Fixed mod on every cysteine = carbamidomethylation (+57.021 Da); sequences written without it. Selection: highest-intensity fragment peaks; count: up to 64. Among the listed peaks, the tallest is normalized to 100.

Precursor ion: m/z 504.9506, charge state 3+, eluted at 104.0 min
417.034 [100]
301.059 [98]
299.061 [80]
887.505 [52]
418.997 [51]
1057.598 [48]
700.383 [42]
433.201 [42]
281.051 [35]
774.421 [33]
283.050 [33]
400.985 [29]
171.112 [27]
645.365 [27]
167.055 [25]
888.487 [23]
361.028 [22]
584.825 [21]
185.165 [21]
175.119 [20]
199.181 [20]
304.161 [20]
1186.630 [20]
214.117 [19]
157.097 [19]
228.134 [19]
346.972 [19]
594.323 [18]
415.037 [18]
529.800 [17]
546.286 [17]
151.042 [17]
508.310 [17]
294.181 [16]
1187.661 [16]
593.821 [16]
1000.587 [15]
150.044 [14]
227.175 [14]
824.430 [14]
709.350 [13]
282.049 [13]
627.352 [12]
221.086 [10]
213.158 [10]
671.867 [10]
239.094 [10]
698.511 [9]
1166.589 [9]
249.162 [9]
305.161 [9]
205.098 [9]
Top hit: LGGVEGILEHTLFK [0.99]
Chemical formula: C70H113N17O20
Mass error: -3.2 ppm
Explained intensity: 32%
Precursor neutral mass: 1511.830 Da
Cleavage: one end was not made by the enzyme
Annotated peaks:
294.181 → y2
508.310 → y4
645.365 → y5
774.421 → y6
887.505 → y7
1000.587 → y8
1057.598 → y9
1186.630 → y10
593.821 → y10++
671.867 → y12++
700.383 → y13++
171.112 → b2
228.134 → b3
627.352 → y5-H2O
584.825 → y10-H2O++
214.117 → GGV internal
594.323 → y10++ iso1

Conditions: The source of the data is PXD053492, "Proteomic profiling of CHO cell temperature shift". This one is from Cricetulus griseus. The sample: strain: CHO-K1 (monoclonal antibody producing); material: cells; medium: SFM-II; treatment: 37 °C (no shift). Proteins were cut into peptides with trypsin. Acquired on Orbitrap Eclipse with HCD.